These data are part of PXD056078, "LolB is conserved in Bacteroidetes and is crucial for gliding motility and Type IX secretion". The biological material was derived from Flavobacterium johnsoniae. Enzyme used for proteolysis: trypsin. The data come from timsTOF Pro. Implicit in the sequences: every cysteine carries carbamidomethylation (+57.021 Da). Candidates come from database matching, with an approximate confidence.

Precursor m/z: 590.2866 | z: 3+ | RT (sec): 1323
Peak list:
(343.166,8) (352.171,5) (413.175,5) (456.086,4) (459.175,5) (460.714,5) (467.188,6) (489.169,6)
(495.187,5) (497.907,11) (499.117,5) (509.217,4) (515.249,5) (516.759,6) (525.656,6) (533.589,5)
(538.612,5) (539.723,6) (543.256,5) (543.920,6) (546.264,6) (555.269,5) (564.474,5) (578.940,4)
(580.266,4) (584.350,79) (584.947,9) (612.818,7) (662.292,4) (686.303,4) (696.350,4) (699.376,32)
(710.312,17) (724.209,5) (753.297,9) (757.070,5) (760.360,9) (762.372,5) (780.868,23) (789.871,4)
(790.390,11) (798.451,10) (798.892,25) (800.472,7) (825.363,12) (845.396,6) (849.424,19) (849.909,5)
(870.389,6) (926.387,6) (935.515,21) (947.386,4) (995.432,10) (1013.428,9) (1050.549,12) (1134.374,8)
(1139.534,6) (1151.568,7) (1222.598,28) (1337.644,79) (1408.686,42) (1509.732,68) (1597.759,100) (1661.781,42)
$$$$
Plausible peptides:
1) ATSTADATDHVDPAQLR 99%
Molecular formula: C72H117N23O29; Calculated monoisotopic mass: 1767.8388 Da; Mass error: -0.4 ppm; Matched intensity: 50%; Bonds covered: 12 of 16; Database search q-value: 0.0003; Neutral mass: 1767.838 Da; Residues whose order the peaks leave open: P13-R17
Interpreted peaks: 1337.644 y(12) | 584.350 y(5) | 1509.732 y(14) | 1408.686 y(13) | 699.376 y(6) | 1222.598 y(11) | 798.892 y(15)(2+) | 935.515 y(8) | 849.424 y(16)(2+) | 1050.549 y(9) | 798.451 y(7) | 343.166 b(4)-H2O | 1151.568 y(10) | 467.188 DHVD internal | 516.759 y(9)-H2O(2+) | 789.871 y(15)-H2O(2+)